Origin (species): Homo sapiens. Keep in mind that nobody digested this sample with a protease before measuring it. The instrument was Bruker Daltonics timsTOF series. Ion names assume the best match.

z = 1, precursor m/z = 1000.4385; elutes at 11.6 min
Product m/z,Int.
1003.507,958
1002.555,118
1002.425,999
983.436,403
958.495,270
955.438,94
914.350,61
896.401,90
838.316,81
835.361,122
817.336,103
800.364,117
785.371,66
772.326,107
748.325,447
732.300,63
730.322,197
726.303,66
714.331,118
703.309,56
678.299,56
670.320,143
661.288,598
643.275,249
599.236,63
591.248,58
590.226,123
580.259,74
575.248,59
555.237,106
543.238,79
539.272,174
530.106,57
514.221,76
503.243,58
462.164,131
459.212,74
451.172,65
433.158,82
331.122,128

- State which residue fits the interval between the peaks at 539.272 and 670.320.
  Delta = 131.048; match: methionine (M) (residue mass 131.040).

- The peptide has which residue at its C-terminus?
  It is phenylalanine (F).

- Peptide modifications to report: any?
  The answer is no.

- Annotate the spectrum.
  539.27 y5, 670.32 y6, 331.12 b3, 462.16 b4, 661.29 b6, 748.33 b7, 835.36 b8, 643.28 b6-H2O, 730.32 b7-H2O, 817.34 b8-H2O

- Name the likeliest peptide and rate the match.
  SENMKASSF
Reliability: very strong

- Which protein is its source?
  H/ACA ribonucleoprotein complex subunit 1 (GAR1, Q9NY12), residues 130 to 138.

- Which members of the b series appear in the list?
  b3, b4, b6, b7 and b8.

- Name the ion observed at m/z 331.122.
  Peak m/z 331.122 -> b3: the first 3 residues (SEN), charge 1+.

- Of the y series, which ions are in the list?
  y5 and y6.